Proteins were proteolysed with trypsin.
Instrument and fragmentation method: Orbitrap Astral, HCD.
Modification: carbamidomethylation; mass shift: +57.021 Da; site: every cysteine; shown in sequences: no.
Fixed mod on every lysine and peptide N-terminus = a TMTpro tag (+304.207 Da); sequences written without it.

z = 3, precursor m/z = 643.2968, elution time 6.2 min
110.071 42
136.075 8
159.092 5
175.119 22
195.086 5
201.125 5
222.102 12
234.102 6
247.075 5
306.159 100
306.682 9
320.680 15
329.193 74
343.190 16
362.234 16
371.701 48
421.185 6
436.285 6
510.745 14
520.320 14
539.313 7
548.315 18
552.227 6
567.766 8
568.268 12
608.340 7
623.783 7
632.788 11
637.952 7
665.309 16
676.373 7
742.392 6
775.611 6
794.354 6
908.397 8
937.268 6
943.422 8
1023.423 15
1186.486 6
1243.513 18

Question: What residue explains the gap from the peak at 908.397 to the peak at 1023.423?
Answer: The distance between the peaks is 115.026, which fits the residue mass of aspartate (D), 115.027.

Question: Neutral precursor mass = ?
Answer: Computed: 1926.869 Da. Method: (m/z − 1.00728) × 3.

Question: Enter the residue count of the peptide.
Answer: 13 residues long.

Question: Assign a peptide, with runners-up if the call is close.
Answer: GWHGYDNELMDMR
Match probability: 99%

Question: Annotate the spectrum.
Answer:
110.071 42 H immonium
136.075 8 Y immonium
159.092 5 W immonium
175.119 22 y1
195.086 5 HG internal
201.125 5 unknown
222.102 12 unknown
234.102 6 unknown
247.075 5 MD internal
306.159 100 y2
306.682 9 unknown
320.680 15 unknown
329.193 74 unknown
343.190 16 b3++
362.234 16 b1
371.701 48 b4++
421.185 6 y3
436.285 6 unknown
510.745 14 b6++
520.320 14 a2
539.313 7 unknown
548.315 18 b2
552.227 6 y4
567.766 8 b7++
568.268 12 unknown
608.340 7 unknown
623.783 7 unknown
632.788 11 unknown
637.952 7 unknown
665.309 16 y5
676.373 7 unknown
742.392 6 b4
775.611 6 unknown
794.354 6 y6
908.397 8 y7
937.268 6 unknown
943.422 8 unknown
1023.423 15 y8
1186.486 6 y9
1243.513 18 y10